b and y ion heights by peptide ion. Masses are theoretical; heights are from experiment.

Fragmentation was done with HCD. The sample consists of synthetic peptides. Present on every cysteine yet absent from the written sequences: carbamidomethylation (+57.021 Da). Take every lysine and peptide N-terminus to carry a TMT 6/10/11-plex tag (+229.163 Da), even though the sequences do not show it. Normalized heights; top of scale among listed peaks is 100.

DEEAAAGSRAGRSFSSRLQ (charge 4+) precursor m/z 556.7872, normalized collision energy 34
147.076 20 y1
260.160 3 y2
345.197 39 b1
416.262 3 y3
467.574 46 b12 3+
470.252 5 y13 3+
474.240 37 b2
493.931 9 y14 3+
496.585 6 b13 3+
503.294 11 y4
517.610 7 y15 3+
541.289 79 y16 3+
545.608 4 b14 3+
554.797 25 y10 2+
558.778 10 b9 2+
584.303 21 y17 3+
590.326 26 y5
594.296 6 b10 2+
603.282 100 b3
603.629 8 b16 3+
627.317 41 y18 3+
674.319 95 b4
704.874 11 y13 2+
737.394 14 y6
740.392 7 y14 2+
745.357 36 b5
811.430 5 y16 2+
824.426 18 y7

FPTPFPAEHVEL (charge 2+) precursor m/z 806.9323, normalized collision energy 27
360.213 1 y3
377.239 18 b1
497.272 13 y4
575.339 7 b3
626.314 3 y5
627.329 100 b9 2+
676.864 87 b10 2+
741.385 83 b11 2+
794.404 10 y7
819.460 20 b5
987.550 5 b7
1038.526 3 y9
1116.593 23 b8
1236.626 8 y11
1253.652 2 b9

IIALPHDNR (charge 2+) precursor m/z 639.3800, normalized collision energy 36
175.119 27 y1
289.162 100 y2
343.254 37 b1
404.189 5 y3
437.789 4 b6 2+
456.338 28 b2
495.303 8 b7 2+
527.375 56 b3
552.324 5 b8 2+
638.300 26 y5
640.460 60 b4
751.385 7 y6
822.422 19 y7
874.571 2 b6
935.506 35 y8
989.598 16 b7

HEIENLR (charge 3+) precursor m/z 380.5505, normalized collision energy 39
175.119 38 y1
184.118 22 b1 2+
248.639 11 b2 2+
288.203 14 y2
305.182 1 b3 2+
367.229 100 b1
402.246 26 y3
496.272 48 b2
531.289 40 y4
609.356 2 b3
644.373 8 y5
773.415 2 y6

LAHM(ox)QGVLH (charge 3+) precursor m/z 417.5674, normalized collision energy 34
156.077 100 y1
269.161 19 y2
276.179 43 b3 2+
343.254 18 b1
349.696 11 b4 2+
368.229 4 y3
413.726 10 b5 2+
414.291 75 b2
425.251 12 y4
442.237 31 b6 2+
491.771 6 b7 2+
551.350 31 b3
553.309 1 y5
698.386 3 b4
700.345 1 y6

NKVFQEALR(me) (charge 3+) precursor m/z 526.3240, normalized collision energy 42
189.135 100 y1
302.219 6 y2
344.213 13 b1
351.239 27 b2 2+
373.256 24 y3
400.773 27 b3 2+
474.308 26 b4 2+
502.298 9 y4
538.337 34 b5 2+
602.858 66 b6 2+
617.379 13 y8 2+
630.357 12 y5
638.377 26 b7 2+
694.919 5 b8 2+
777.425 20 y6
800.539 2 b3
876.494 11 y7
1204.709 3 b6

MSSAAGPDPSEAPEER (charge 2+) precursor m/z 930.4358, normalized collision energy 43
175.119 40 y1
304.162 39 y2
361.211 29 b1
433.204 1 y3
448.243 22 b2
530.257 18 y4
535.275 35 b3
601.294 39 y5
606.312 37 b4
677.349 23 b5
730.337 3 y6
734.370 17 b6
817.369 3 y7
914.421 100 y8
946.450 23 b8
1126.501 1 y10
1183.523 2 y11
1254.560 1 y12
1325.597 1 y13